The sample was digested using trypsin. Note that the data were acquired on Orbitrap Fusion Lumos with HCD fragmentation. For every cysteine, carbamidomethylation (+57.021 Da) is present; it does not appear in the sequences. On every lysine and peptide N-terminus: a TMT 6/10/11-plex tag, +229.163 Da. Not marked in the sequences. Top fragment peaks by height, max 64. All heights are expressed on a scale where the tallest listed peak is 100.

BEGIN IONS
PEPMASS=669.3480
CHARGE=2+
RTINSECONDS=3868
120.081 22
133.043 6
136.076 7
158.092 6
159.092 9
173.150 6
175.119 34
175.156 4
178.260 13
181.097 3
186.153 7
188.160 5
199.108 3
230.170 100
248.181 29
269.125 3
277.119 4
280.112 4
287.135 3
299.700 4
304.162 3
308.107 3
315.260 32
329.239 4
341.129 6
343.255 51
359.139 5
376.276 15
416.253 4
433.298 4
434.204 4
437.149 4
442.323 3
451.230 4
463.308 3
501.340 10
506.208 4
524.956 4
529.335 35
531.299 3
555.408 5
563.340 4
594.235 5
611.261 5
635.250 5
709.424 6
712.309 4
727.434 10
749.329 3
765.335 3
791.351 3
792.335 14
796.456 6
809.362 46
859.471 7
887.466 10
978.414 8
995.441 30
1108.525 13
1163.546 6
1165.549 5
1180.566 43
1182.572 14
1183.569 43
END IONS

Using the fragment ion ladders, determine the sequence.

A neutral mass of 1336.681 Da follows from the precursor at m/z 669.3480 with charge 2+.

y-ion series, C-terminus onward, starting at 19.018 (water plus a proton):
y1 175.119: +156.101 = R
y2 304.162: +129.043 = E
y3 451.230: +147.068 = F
y4 611.261: +160.031 = C(+57.02)
y5 712.309: +101.048 = T
y6 809.362: +97.053 = P
y7 995.441: +186.079 = W
How far from the last y ion to MH+? 342.25 = L/I with the terminal +229.16

We read the b series from the N-terminus, starting from a proton (1.007):
b1 343.255: +342.248 = L/I with the terminal +229.16
b2 529.335: +186.080 = W
b4 727.434: +198.099 = a gap that fits P + T (order open)
b5 887.466: +160.032 = C(+57.02)
Spacing between the final b ion and MH+ minus water: 432.21 = a stretch that the mass alone does not identify

The peptide LWPTCFER is the match, with a theoretical mass of 1336.680 Da. The masses do not tell L from I, so that choice is not read from the ladders.

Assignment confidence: firm, 99%
What each peak is: imm(F) 120.08 | imm(C(cam)) 133.04 | y1-NH3 158.09 | imm(W) 159.09 | y1 175.12 | int. PT-H2O 181.10 | int. PT 199.11 | cleaved tag 230.17 | int. FE 277.12 | int. CF-CO 280.11 | y2-NH3 287.14 | y2 304.16 | int. CF 308.11 | a1 315.26 | int. PTC-H2O 341.13 | b1 343.26 | int. PTC 359.14 | y3-NH3 434.20 | int. CFE 437.15 | y3 451.23 | a2 501.34 | int. PTCF 506.21 | b2 529.34 | y4-NH3 594.24 | y4 611.26 | int. PTCFE 635.25 | b4-H2O 709.42 | y5 712.31 | b4 727.43 | y6-H2O 791.35 | y6-NH3 792.34 | y6 809.36 | a5 859.47 | b5 887.47 | y7-NH3 978.41 | y7 995.44